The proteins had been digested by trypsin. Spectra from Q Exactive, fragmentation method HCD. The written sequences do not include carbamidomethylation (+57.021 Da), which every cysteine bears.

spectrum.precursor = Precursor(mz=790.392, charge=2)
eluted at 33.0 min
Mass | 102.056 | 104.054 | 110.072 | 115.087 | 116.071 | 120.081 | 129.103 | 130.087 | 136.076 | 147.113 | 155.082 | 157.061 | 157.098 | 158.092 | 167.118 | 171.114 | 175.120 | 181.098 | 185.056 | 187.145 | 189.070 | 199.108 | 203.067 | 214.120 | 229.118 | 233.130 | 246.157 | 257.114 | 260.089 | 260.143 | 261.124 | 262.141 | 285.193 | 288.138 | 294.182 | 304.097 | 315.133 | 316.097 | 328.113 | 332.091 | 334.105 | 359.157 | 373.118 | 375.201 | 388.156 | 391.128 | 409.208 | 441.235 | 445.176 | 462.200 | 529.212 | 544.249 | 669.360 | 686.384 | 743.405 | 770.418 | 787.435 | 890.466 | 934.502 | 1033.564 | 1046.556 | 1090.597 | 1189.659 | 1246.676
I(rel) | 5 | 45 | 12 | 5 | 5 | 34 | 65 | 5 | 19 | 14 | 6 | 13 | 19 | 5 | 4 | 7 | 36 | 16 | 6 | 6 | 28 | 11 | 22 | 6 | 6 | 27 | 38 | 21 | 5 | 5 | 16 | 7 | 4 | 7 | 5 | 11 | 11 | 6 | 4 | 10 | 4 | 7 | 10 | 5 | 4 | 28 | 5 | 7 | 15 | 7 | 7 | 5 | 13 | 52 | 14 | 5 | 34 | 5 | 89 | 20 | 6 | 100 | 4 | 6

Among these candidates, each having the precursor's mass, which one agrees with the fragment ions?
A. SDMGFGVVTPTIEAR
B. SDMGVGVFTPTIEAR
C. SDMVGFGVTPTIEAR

SDMGVGVFTPTIEAR, labeled B.

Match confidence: near certain, 99%
Assigned peaks: y1 (175.12); y2 (246.16); y3 (375.20); y6 (686.38); y7 (787.44); y8 (934.50); y9 (1033.56); y10 (1090.60); y11 (1189.66); y12 (1246.68); b2 (203.07); b3 (334.11); b4 (391.13); y1-NH3 (158.09); y6-NH3 (669.36); y7-NH3 (770.42); b2-H2O (185.06); b3-H2O (316.10); b4-H2O (373.12); b6-H2O (529.21); int. GV-CO (129.10); int. GV (157.10); int. TP-CO (171.11); int. TP-H2O (181.10); int. MG (189.07); int. TP (199.11); int. GVG (214.12); int. MGV (288.14); int. DMG (304.10); int. PTIE (441.24); imm(E) (102.06); imm(M) (104.05); imm(F) (120.08)